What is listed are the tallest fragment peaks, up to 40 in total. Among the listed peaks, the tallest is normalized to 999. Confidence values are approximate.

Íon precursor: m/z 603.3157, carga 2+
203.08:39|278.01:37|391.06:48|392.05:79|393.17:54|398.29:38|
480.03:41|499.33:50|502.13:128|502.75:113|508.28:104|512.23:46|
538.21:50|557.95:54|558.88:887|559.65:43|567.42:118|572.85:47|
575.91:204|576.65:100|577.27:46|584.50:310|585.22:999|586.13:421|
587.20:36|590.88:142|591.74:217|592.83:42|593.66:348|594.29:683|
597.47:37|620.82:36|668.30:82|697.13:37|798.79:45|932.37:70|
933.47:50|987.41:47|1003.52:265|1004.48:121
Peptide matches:
1) NYMEAPLLALA (very strong)
Modified residues: none | Molecular formula: C55H88N12O16S | Monoisotopic mass: 1204.6162 Da | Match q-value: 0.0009 | Protein match: Acetyltransferase component of pyruvate dehydrogenase complex (CHLRE_09g386735v5, A0A2K3DCF4) | Organism: Chlamydomonas reinhardtii | Order not fixed by the main ion series: N1-Y2, M3-E4, P6-L8, L10-A11
Assignments: 203.08 (y2), 278.01 (b2), 391.06 (b3-H2O), 392.05 (b3-NH3), 538.21 (b4), 594.29 (parent-H2O(2+)), 597.47 (y6), 668.30 (y7), 932.37 (b8), 933.47 (b8 M+1), 1003.52 (b9), 1004.48 (b9 M+1)

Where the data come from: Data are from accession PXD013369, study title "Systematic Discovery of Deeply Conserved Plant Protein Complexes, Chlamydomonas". Sampled organism(s): Chlamydomonas reinhardtii. Co-fractionation mass spectrometry (CF-MS) of Chlamydomonas reinhardtii native protein extracts, used to find conserved plant protein complexes. Whole-organism extract of strain UTEX 90 was separated by size exclusion and by ion exchange chromatography. An attempted nuclear extract of the cell-wall-less strain UTEX 2337 was separated by size exclusion. Each fraction was analysed by LC-MS/MS. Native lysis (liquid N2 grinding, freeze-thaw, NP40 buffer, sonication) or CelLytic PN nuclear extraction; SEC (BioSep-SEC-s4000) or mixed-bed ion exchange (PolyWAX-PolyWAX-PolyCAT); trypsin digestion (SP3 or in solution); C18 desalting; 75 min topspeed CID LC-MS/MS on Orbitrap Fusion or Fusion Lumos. Sample conditions: run type: fraction series; strain: UTEX 2337 (cell wall-less); material: whole cells; extract: nuclear extract (CelLytic PN kit); method: size exclusion fractionation (BioSep-SEC-s4000), Orbitrap Fusion; fraction: 14. enzyme=trypsin. MS2 resolution: low (0.5 m/z tolerance).